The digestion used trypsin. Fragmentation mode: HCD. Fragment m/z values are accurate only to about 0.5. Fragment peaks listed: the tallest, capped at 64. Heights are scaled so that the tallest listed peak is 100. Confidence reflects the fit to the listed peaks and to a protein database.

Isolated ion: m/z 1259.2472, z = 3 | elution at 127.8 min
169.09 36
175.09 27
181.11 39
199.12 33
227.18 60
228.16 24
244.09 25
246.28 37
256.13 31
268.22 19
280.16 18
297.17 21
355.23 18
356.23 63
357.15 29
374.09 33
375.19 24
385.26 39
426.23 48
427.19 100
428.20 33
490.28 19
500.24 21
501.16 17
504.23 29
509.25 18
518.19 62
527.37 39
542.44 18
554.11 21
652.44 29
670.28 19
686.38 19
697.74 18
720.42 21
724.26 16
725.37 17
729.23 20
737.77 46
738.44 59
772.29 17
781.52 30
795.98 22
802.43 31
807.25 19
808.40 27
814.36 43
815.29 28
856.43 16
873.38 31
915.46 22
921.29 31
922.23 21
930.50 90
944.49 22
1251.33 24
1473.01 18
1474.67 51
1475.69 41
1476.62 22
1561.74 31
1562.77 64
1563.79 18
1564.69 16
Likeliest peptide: GSPEFPAQETPTTFPEEAPTVSPAVAQSNSSEEEAR at M+1
Probability: 0.70
Close rivals: GSPEFPAQETPTTFPEEAPTVSPAVAQSN(+0.98)SSEEEAR (prob. 0.10); GSPEFPAQETPTTFPEEAPTVSPAVAQ(+0.98)SNSSEEEAR (prob. 0.05)
Peak labels for the first candidate: 175.09 = y1+ | 246.28 = y2+ | 375.19 = y3+ | 500.24 = b5-H2O+ | 504.23 = y4+ | 518.19 = b5+ | 686.38 = b7+ | 720.42 = y6+ | 737.77 = y14++ | 781.52 = y15++ | 807.25 = y7+ | 814.36 = b8+ | 815.29 = b8+ M+1 | 921.29 = y8+ | 922.23 = y8+ M+1 | 1474.67 = y14+ | 1475.69 = y14+ M+1 | 1561.74 = y15+ | 1562.77 = b31-H2O++